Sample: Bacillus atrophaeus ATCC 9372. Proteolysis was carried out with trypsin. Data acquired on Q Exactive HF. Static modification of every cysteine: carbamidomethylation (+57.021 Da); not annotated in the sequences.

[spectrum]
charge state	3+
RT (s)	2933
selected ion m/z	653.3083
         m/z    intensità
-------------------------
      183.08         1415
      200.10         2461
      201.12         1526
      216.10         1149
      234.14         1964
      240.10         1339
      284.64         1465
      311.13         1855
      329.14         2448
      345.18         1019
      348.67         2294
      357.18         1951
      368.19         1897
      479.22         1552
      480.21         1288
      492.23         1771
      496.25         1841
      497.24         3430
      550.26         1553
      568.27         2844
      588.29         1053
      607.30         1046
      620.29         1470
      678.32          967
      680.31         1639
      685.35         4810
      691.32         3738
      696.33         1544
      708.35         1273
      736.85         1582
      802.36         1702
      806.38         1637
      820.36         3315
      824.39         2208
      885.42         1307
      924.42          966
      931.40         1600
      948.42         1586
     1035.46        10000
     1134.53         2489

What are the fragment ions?
234.14 y(2) | 492.23 y(4) | 620.29 y(5) | 691.32 y(6) | 820.36 y(7) | 948.42 y(8) | 1035.46 y(9) | 1134.53 y(10) | 200.10 b(2) | 329.14 b(3) | 497.24 b(5) | 568.27 b(6) | 696.33 b(7) | 824.39 b(8) | 345.18 y(3)-18 | 802.36 y(7)-18 | 931.40 y(8)-17 | 183.08 b(2)-17 | 311.13 b(3)-18 | 479.22 b(5)-18 | 480.21 b(5)-17 | 550.26 b(6)-18 | 678.32 b(7)-18 | 806.38 b(8)-18 | 216.10 internal SQ | 368.19 internal PAAQ | 496.25 internal PAAQQ

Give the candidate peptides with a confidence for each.
QAEPAAQQVSQEAQEESK
Confidence: secure, 99%

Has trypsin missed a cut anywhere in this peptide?
None present.

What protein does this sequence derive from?
Dihydrolipoyllysine-residue succinyltransferase component of 2-oxoglutarate dehydrogenase complex (BATR1942_08350, A0ABM5LXY8), residues 102 to 119.

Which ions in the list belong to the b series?
b2, b3, b5, b6, b7 and b8.

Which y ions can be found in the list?
y2, y4, y5, y6, y7, y8, y9 and y10.